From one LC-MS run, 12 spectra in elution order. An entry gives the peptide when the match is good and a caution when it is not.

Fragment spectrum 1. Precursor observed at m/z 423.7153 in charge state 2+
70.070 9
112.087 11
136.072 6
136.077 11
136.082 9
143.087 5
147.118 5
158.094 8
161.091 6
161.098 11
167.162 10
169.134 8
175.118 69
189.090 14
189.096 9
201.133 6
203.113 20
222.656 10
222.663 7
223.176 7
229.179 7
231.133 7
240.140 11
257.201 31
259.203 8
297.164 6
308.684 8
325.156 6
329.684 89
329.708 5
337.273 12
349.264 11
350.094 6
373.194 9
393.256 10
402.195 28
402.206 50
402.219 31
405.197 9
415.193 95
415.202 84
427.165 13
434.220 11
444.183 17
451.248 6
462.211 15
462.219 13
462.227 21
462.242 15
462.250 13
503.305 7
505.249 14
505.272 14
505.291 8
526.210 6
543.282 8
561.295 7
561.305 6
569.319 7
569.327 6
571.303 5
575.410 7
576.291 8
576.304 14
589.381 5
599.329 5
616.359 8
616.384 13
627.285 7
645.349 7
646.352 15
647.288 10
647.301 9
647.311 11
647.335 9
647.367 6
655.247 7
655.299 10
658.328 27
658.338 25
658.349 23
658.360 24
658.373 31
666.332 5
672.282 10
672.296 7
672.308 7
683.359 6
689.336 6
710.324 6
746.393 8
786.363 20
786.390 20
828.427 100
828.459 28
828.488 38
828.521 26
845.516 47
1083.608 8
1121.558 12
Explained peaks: {"112.087": "immonium R-17", "158.094": "y(1)-17", "161.091": "a(2)", "175.118": "y(1)", "189.090": "b(2)", "329.684": "y(6)^2", "373.194": "y(7)^2", "415.202": "p-17^2", "462.227": "y(4)", "543.282": "b(6)", "561.295": "y(5)", "658.349": "y(6)", "672.308": "b(7)"}
Proposed peptide: TSPVTGER
ID confidence: fairly high
Monoisotopic mass: 845.4243 Da
Bonds covered: 6 of 7
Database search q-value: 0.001
Residues whose order the peaks leave open: T5-G6

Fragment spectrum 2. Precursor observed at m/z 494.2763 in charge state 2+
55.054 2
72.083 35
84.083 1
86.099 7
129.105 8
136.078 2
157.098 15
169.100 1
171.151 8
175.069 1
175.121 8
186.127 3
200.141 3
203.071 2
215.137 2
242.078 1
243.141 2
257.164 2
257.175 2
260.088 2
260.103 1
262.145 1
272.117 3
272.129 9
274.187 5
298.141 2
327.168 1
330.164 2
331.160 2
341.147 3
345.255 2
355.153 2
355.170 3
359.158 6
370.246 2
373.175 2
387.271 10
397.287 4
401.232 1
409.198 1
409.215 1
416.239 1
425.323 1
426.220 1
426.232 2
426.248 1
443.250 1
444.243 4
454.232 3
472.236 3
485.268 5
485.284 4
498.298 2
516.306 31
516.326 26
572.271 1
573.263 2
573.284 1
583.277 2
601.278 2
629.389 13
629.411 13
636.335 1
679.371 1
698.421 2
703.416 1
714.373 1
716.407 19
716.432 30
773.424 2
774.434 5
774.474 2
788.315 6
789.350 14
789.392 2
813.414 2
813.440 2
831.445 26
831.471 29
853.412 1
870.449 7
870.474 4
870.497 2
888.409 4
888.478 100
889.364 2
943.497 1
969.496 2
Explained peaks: no ion series assigned
Proposed peptide: unknown

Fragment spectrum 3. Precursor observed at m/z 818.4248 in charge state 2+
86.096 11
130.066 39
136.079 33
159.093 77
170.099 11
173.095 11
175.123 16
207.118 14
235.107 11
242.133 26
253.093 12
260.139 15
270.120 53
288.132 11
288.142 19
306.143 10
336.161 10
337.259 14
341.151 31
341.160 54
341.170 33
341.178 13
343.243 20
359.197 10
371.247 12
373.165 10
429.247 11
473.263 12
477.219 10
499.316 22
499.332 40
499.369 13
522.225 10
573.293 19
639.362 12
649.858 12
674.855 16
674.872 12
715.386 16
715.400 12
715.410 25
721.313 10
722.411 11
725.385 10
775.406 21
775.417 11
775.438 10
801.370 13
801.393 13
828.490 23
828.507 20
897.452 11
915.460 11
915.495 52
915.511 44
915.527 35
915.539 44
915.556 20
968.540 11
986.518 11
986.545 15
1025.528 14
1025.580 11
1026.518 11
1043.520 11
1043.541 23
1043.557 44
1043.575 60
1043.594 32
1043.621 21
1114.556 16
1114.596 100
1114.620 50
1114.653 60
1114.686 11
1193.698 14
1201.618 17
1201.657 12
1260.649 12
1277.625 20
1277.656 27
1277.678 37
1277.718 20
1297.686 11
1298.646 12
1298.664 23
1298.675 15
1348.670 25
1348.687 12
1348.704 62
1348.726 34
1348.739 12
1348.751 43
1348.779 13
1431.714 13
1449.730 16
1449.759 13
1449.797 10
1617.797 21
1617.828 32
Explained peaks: {"86.096": "immonium L/I", "159.093": "immonium W", "260.139": "a(2)", "270.120": "b(2)-18", "288.132": "b(2)", "306.143": "AYA internal", "341.160": "b(3)-18", "499.332": "y(4)", "522.225": "b(4)", "674.872": "y(12)^2", "715.410": "y(6)", "725.385": "y(13)^2", "828.490": "y(7)", "915.527": "y(8)", "1025.580": "y(9)-18", "1043.575": "y(9)", "1114.620": "y(10)", "1260.649": "y(11)-17", "1277.678": "y(11)", "1348.726": "y(12)", "1449.759": "y(13)"}
Proposed peptide: WTAYAQSLTDRPVK
ID confidence: high
Monoisotopic mass: 1634.8417 Da
Bonds covered: 9 of 13
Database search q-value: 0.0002
Protein match: 5-methyltetrahydropteroyltriglutamate--homocysteine methyltransferase (metE, A0ABN8VG45)
Species: Streptomyces globisporus
Residues whose order the peaks leave open: T9-D10, R11-K14

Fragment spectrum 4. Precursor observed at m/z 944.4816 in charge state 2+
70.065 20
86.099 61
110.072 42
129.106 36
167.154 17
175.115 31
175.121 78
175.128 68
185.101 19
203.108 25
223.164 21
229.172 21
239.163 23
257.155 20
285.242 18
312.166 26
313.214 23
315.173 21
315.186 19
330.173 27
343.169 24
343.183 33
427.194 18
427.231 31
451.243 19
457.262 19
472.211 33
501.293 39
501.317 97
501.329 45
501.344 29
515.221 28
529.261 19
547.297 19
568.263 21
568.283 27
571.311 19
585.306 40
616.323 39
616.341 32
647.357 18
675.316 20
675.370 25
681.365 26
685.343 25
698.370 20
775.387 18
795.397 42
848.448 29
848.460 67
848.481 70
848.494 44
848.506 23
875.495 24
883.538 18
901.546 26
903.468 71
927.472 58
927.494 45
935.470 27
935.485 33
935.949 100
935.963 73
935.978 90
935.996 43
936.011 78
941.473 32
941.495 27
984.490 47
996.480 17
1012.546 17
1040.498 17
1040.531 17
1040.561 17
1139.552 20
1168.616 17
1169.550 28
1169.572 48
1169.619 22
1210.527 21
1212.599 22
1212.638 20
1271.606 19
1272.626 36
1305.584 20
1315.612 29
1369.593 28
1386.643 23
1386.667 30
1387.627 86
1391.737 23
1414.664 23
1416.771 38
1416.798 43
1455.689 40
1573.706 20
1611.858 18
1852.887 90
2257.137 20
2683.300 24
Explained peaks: {"86.099": "immonium L/I", "175.121": "y(1)", "257.155": "y(2)-17", "315.173": "a(3)", "343.169": "b(3)", "472.211": "b(4)", "568.263": "b(5)-17", "585.306": "b(5)", "681.365": "b(6)-17", "698.370": "b(6)", "795.397": "b(7)-17", "848.448": "y(8)", "935.485": "p-18^2", "935.978": "p-17^2", "941.473": "b(8)", "1040.531": "b(9)", "1169.572": "b(10)", "1414.664": "b(13)", "1416.771": "y(13)"}
Proposed peptide: RGEELLNEVESTGLSVR
ID confidence: high
Monoisotopic mass: 1886.9698 Da
Bonds covered: 9 of 16
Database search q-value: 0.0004
Protein match: C-domain type II peptide synthetase (Q8GMG2)
Species: Streptomyces globisporus
Residues whose order the peaks leave open: R1-E3, N7-E8, S11-G13, L14-V16

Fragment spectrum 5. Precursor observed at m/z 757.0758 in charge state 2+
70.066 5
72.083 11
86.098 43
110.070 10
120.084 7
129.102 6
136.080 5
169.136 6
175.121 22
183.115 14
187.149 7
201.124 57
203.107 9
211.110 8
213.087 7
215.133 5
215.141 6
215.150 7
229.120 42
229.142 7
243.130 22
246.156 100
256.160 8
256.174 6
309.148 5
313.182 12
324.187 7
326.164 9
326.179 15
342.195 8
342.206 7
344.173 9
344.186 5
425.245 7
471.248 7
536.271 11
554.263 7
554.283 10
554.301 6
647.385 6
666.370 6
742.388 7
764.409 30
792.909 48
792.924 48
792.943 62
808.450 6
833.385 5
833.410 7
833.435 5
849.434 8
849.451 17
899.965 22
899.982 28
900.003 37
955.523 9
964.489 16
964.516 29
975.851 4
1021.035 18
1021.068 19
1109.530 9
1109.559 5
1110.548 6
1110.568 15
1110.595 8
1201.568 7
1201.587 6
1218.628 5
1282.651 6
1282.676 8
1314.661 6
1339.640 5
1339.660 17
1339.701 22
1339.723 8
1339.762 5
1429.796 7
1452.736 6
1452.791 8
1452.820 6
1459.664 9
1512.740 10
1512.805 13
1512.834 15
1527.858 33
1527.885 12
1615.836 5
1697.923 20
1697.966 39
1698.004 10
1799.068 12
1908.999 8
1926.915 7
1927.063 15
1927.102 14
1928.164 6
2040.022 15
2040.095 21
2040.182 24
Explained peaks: no ion series assigned
Proposed peptide: no peptide assigned

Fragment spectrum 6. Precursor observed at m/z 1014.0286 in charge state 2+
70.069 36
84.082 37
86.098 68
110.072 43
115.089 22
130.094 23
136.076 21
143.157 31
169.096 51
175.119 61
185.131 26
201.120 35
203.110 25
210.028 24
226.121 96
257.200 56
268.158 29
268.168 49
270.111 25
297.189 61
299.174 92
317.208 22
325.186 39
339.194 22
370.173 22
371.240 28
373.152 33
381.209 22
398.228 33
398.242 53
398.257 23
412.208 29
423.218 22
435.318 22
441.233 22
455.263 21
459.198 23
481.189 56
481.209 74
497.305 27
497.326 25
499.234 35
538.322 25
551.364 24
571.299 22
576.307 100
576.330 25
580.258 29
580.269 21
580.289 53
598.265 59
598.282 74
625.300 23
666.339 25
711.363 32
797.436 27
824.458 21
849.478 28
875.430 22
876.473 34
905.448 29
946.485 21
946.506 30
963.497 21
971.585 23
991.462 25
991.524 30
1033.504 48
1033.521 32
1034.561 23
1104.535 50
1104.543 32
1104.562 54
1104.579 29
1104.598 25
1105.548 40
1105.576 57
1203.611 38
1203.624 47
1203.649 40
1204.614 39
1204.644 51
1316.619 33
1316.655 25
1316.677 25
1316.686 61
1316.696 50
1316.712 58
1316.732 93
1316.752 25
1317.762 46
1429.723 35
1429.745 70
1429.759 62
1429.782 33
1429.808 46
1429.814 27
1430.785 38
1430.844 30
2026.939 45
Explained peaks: {"86.098": "immonium L/I", "201.120": "y(2)-17", "481.209": "b(6)-18", "576.307": "y(5)", "580.269": "b(7)-18", "598.282": "b(7)", "711.363": "b(8)", "824.458": "b(9)", "946.485": "y(9)", "1033.521": "y(10)", "1104.562": "y(11)", "1203.624": "y(12)", "1316.712": "y(13)", "1429.808": "y(14)"}
Proposed peptide: SGEGPAVILVASALADRSDAK
ID confidence: fairly high
Monoisotopic mass: 2026.0695 Da
Bonds covered: 7 of 20
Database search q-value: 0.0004
Protein match: Haloacetate dehalogenase (Q8GMG5)
Species: Streptomyces globisporus
Residues whose order the peaks leave open: S1-V7, A13-D16, R17-K21

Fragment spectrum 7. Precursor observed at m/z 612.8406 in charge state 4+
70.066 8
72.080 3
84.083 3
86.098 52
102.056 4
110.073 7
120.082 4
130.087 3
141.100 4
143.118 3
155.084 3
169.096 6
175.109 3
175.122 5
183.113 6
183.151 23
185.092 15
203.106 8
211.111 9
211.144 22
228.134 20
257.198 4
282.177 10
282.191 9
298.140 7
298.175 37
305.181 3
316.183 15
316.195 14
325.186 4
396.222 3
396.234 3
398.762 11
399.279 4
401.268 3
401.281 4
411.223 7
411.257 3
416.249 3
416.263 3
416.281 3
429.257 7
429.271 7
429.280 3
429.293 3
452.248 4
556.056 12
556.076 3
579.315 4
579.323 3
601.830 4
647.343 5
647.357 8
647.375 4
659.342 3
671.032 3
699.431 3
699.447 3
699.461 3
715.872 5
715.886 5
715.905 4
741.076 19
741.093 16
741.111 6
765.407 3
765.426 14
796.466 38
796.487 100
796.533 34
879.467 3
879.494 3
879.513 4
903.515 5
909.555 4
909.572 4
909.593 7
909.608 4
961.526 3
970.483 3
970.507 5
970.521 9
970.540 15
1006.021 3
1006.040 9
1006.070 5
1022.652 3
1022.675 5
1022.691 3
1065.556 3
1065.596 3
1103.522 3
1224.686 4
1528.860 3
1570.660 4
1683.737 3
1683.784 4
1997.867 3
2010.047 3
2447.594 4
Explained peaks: {"70.066": "immonium P", "72.080": "immonium V", "86.098": "immonium L/I", "102.056": "immonium E", "110.073": "immonium H", "120.082": "immonium F", "130.087": "y(1)-17", "211.111": "b(2)-17", "228.134": "b(2)", "298.140": "PAE internal", "305.181": "y(3)", "325.186": "b(3)", "396.222": "NPLA internal", "411.223": "PAEL internal", "452.248": "y(4)", "556.056": "y(21)^4", "579.315": "PLAPAE internal", "601.830": "y(11)^2", "647.357": "y(18)^3", "659.342": "y(12)^2", "671.032": "y(19)^3", "715.886": "y(13)^2", "741.076": "y(21)^3", "765.426": "y(14)^2", "879.494": "y(8)", "961.526": "y(9)-17", "970.521": "y(18)^2", "1006.040": "y(19)^2", "1065.596": "y(10)"}
Proposed peptide: INPLAPAELVIDHSVIADKFGTK
ID confidence: high
Monoisotopic mass: 2447.3424 Da
Bonds covered: 12 of 22
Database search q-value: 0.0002
Residues whose order the peaks leave open: I1-N2, P6-L9, S14-V15, I16-K19, G21-K23

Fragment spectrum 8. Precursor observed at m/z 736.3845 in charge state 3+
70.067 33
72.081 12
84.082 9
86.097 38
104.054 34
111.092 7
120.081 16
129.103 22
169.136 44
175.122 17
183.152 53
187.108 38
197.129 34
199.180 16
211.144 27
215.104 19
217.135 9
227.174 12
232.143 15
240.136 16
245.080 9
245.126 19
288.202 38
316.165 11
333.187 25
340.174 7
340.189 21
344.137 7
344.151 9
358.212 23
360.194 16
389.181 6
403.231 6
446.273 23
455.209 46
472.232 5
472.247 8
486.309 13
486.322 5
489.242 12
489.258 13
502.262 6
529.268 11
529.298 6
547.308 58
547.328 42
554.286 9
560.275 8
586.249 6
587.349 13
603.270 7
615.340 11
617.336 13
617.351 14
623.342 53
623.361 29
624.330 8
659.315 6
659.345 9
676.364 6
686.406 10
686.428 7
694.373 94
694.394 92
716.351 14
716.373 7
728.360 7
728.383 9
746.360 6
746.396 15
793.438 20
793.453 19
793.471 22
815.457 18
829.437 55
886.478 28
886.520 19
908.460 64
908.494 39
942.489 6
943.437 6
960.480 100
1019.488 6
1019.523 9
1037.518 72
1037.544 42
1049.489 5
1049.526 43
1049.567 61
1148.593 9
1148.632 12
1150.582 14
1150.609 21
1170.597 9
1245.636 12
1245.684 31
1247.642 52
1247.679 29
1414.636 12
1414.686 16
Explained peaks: {"70.067": "immonium P", "72.081": "immonium V", "84.082": "immonium K-17", "86.097": "immonium L/I", "104.054": "immonium M", "120.081": "immonium F", "175.122": "y(1)", "187.108": "a(2)", "211.144": "PI internal", "215.104": "b(2)", "217.135": "PF-28 internal", "232.143": "y(2)", "245.126": "PF internal", "316.165": "y(3)-17", "333.187": "y(3)", "340.189": "PIE internal", "344.151": "b(3)", "358.212": "PFL internal", "446.273": "y(4)", "455.209": "b(4)-17", "472.232": "b(8)-17^2", "472.247": "b(4)", "486.309": "KPFL internal", "502.262": "EKPF internal", "529.268": "b(9)^2", "547.328": "y(5)", "615.340": "y(11)-18^2", "624.330": "y(11)^2", "694.394": "y(6)", "716.351": "b(6)", "746.396": "y(13)^2", "793.453": "y(7)", "829.437": "b(7)", "908.494": "y(8)", "942.489": "b(8)-18", "960.480": "b(8)", "1019.523": "y(9)-18", "1037.518": "y(9)", "1037.544": "y(18)-18^2", "1150.609": "y(10)", "1247.679": "y(11)", "1414.686": "b(12)"}
Proposed peptide: DVEKPFLMPIEDVFTITGR
ID confidence: high
Monoisotopic mass: 2206.1344 Da
Bonds covered: 16 of 18
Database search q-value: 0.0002
Protein match: Elongation factor Tu (tuf, A0ABN8UYK9)
Species: Streptomyces globisporus
Residues whose order the peaks leave open: D1-V2, P5-F6
Further peaks fit a co-eluting peptide: LLPVYAEVLADLR (2+, m/z 736.43): b(2) 227.174, y(2) 288.202, y(3) 403.231, y(5) 587.349, y(7) 815.457, y(9) 1049.567, y(10) 1148.632, y(11) 1245.684

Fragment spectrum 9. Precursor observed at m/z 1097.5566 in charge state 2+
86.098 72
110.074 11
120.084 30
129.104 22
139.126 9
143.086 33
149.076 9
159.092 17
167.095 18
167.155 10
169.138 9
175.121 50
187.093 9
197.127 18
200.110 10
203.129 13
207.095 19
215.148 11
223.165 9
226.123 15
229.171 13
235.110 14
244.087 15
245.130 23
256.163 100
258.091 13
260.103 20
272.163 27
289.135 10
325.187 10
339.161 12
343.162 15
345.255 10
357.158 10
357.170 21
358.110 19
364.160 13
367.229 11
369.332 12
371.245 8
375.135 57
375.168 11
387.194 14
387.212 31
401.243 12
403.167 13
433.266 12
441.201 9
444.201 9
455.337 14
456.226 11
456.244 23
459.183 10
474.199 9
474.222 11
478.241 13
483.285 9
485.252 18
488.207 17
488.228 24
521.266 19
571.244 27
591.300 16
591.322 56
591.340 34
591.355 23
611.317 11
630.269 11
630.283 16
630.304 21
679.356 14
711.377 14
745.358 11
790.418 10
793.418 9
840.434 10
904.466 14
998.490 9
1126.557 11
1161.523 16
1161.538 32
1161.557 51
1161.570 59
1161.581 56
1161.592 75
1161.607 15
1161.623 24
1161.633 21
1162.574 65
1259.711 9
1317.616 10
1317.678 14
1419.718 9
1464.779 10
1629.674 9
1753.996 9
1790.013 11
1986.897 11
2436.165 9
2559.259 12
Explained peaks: no ion series assigned
Proposed peptide: unknown

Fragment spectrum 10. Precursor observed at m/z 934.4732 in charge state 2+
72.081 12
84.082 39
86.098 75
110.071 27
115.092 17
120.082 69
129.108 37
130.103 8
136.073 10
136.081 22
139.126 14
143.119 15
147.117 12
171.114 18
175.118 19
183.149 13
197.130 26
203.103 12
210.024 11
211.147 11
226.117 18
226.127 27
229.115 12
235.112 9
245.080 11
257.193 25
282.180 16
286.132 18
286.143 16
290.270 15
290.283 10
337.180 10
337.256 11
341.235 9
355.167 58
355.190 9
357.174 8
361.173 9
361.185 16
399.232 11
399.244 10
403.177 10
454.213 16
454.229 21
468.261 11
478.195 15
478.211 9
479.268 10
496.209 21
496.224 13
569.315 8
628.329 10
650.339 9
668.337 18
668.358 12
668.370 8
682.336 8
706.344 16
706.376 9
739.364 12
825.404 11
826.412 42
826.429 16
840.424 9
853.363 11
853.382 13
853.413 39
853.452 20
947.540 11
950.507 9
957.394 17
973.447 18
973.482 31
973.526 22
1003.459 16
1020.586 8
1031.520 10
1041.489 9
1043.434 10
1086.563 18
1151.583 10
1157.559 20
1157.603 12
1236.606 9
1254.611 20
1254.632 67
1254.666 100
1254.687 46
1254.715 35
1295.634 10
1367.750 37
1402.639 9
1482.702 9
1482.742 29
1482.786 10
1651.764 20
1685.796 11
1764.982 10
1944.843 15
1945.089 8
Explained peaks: no ion series assigned
Proposed peptide: no reliable match

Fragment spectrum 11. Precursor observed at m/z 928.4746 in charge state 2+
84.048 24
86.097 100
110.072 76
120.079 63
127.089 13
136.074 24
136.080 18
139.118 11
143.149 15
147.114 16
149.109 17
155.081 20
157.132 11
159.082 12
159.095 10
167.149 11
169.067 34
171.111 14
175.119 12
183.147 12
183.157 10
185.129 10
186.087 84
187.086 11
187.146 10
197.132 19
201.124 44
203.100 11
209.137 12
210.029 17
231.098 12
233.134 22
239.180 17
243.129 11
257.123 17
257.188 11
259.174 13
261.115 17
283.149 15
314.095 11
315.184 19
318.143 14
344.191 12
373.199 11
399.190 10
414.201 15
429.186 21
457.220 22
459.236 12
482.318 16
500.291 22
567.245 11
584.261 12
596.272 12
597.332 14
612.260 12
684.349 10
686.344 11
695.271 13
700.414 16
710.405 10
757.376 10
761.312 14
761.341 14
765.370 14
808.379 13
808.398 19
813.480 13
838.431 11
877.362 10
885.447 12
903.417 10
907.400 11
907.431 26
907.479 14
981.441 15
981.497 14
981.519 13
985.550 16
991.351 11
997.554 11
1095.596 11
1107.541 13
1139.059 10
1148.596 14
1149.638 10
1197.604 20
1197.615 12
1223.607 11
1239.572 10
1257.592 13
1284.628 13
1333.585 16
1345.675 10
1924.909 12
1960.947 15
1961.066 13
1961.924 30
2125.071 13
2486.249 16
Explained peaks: no ion series assigned
Proposed peptide: not identified

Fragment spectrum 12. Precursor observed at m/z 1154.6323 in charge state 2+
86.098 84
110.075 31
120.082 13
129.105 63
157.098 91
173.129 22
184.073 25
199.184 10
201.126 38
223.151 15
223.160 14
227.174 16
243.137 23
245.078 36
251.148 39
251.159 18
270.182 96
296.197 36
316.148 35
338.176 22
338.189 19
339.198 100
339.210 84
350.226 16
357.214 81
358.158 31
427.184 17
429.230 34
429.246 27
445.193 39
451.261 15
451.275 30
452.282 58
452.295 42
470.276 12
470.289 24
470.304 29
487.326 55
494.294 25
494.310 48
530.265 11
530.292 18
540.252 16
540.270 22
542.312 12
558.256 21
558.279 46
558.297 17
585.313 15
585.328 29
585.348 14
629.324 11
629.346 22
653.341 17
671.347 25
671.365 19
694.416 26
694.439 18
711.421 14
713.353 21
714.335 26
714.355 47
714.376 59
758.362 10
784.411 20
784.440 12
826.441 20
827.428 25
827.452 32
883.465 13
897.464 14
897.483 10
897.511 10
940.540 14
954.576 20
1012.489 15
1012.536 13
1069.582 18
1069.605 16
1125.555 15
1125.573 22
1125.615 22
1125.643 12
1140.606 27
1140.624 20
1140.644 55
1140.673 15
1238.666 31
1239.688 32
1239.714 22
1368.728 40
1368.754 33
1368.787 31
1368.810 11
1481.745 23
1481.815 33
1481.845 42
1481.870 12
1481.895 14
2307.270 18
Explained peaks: no ion series assigned
Proposed peptide: unassigned

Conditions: Species sampled: Streptomyces globisporus. Streptomyces isolates from the rhizosphere of wild medicinal plants are screened for novel bioactive compounds, with shotgun proteomics used to support discovery and characterization. Isolates were grown in ISP-4 broth for three days and their intracellular proteins were profiled. Mycelium sonicated in ammonium bicarbonate, TCA/acetone precipitation, DTT reduction, iodoacetamide alkylation, trypsin/LysC digestion; microflow C18 LC (90 min gradient) on a TripleTOF 5600, positive ESI, data-dependent acquisition. The sample: material: mycelium; setting: rhizosphere isolate of wild medicinal plants; medium: ISP-4 broth; time: 3 days growth; extract: intracellular proteins, tryptic digest. Digestion: trypsin. Measurements were performed with TripleTOF 5600 as the instrument.